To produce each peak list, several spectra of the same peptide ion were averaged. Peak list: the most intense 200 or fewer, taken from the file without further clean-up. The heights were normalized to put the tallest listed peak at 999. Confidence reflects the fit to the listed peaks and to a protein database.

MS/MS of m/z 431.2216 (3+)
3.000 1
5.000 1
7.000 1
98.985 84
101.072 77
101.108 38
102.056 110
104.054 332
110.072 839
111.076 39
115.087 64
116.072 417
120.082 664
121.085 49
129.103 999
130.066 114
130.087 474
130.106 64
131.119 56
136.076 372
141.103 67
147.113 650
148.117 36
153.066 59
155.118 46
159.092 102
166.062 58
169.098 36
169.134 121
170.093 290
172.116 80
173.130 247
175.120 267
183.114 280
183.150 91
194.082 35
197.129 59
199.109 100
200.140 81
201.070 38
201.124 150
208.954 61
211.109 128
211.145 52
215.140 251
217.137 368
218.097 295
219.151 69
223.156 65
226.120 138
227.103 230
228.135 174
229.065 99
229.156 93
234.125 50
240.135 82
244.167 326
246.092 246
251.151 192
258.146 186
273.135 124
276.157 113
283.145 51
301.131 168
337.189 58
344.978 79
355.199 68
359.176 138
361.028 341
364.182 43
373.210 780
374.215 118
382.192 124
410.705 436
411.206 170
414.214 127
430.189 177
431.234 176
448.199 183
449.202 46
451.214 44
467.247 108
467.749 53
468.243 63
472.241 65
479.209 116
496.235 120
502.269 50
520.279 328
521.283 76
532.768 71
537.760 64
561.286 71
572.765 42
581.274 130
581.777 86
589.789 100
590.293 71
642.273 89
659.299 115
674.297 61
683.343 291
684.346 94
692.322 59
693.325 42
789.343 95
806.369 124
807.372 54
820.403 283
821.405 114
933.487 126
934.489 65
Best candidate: LNMLHYFPEK [almost certain, 99%]
PTMs: none
Molecular formula: C61H90N14O15S
Calculated mass: 1290.6431 Da
Order not fixed by the main ion series: none
Peak labels:
147.11: y1+ +K
276.16: y2+ +E
373.21: y3+ +P
520.28: y4+ +F
683.34: y5+ +Y
820.40: y6+ +H
410.71: y6++
933.49: y7+ +L
467.25: y7++
532.77: y8++ +M
589.79: y9++ +N
228.14: b2+ +LN
359.18: b3+ +M
129.10: y1-H2O+
130.09: y1-NH3+
258.15: y2-H2O+
355.20: y3-H2O+
502.27: y4-H2O+
581.27: y9-NH3++
211.11: b2-NH3+
200.14: a2+
199.11: PE-CO internal
218.10: NM-CO internal
223.16: LH-CO internal
227.10: PE internal
246.09: NM internal
251.15: LH internal
273.14: HY-CO internal
301.13: HY internal
382.19: MLH internal
414.21: LHY internal
448.20: HYF internal
496.24: NMLH internal
561.29: LHYF internal
101.11: imm. K
102.06: imm. E
104.05: imm. M
110.07: imm. H
120.08: imm. F
136.08: imm. Y
111.08: imm. H isotope
121.09: imm. F isotope
130.11: y1-H2O+ isotope
148.12: y1+ isotope
374.22: y3+ isotope
411.21: y6++ isotope
449.20: HYF internal isotope
467.75: y7++ isotope
468.24: y7++ 2nd isotope
521.28: y4+ isotope
581.78: y9-NH3++ isotope
590.29: y9++ isotope
684.35: y5+ isotope
821.41: y6+ isotope
934.49: y7+ isotope

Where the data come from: The sample was obtained from Escherichia coli. The peptide ions were fragmented by HCD.